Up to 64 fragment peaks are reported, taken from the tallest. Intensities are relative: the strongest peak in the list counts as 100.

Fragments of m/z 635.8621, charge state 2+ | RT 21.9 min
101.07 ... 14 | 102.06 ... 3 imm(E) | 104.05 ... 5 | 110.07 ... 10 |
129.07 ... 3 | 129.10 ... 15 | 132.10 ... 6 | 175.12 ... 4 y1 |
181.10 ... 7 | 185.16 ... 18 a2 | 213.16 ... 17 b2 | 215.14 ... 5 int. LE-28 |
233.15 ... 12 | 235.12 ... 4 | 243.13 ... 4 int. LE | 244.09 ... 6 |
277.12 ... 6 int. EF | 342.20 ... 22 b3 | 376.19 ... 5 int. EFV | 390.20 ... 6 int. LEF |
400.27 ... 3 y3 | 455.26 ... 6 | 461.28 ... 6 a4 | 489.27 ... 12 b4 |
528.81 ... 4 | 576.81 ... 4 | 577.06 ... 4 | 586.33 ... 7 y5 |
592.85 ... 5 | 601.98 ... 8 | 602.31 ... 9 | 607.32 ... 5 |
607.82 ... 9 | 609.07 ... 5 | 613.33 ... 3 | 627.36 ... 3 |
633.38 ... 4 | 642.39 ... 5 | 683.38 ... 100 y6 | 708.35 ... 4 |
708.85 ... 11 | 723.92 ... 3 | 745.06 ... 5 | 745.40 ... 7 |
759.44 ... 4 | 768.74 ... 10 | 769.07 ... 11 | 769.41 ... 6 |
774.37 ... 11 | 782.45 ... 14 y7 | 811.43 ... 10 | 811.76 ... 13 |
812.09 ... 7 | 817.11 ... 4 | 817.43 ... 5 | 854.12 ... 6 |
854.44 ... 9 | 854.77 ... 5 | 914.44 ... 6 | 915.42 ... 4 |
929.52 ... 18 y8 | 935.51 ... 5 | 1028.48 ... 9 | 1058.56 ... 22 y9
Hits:
1) VLEFVPGEKPR (confidence 99%)
Calculated mass: 1269.7081 Da
Intensity explained: 47%
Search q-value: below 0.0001
Source protein: ABC transporter related (Amuc_1027, B2UQW8)
Location: 511-521
Organism: Akkermansia muciniphila
Order not fixed by the main ion series: V1-L2, G7-E8, K9-P10

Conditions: Sample origin: Akkermansia muciniphila ATCC BAA-835. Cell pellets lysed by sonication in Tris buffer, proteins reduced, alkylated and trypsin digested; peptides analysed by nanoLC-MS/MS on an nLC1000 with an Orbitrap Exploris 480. Recorded for this sample: strain: MucT (ATCC BAA-835); material: cells; medium: basal medium; treatment: vehicle control; time: 21 h. Proteins were proteolysed with trypsin. Which instrument and fragmentation? Orbitrap Exploris 480 and HCD.